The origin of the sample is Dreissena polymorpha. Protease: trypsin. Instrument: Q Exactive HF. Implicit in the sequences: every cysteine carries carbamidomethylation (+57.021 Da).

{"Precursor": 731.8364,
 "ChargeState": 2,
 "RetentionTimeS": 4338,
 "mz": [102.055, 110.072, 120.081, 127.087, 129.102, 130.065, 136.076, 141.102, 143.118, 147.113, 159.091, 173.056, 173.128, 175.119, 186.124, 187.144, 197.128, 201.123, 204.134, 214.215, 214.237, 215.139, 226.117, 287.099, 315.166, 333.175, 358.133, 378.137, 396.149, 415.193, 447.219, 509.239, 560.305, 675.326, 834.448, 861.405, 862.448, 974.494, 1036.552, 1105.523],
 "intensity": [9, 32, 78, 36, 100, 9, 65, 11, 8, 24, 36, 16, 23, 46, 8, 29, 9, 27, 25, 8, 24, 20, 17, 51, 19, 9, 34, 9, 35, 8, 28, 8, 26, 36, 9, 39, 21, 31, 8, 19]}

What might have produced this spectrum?
DGNAMLWDLNEGK
Estimated confidence: 99%
Other possibilities: nothing close

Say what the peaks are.
| m/z | ion |
|---|---|
| 147.113 | y1 |
| 204.134 | y2 |
| 333.175 | y3 |
| 447.219 | y4 |
| 560.305 | y5 |
| 675.326 | y6 |
| 861.405 | y7 |
| 974.494 | y8 |
| 1105.523 | y9 |
| 173.056 | b2 |
| 287.099 | b3 |
| 358.133 | b4 |
| 129.102 | y1-H2O |
| 186.124 | y2-H2O |
| 315.166 | y3-H2O |
| 102.055 | immonium E |
| 159.091 | immonium W |

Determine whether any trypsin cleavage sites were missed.
There are none.

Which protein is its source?
Small ribosomal subunit protein RACK1 (DPMN_025472, A0A9D4LPD0), residues 209 to 221.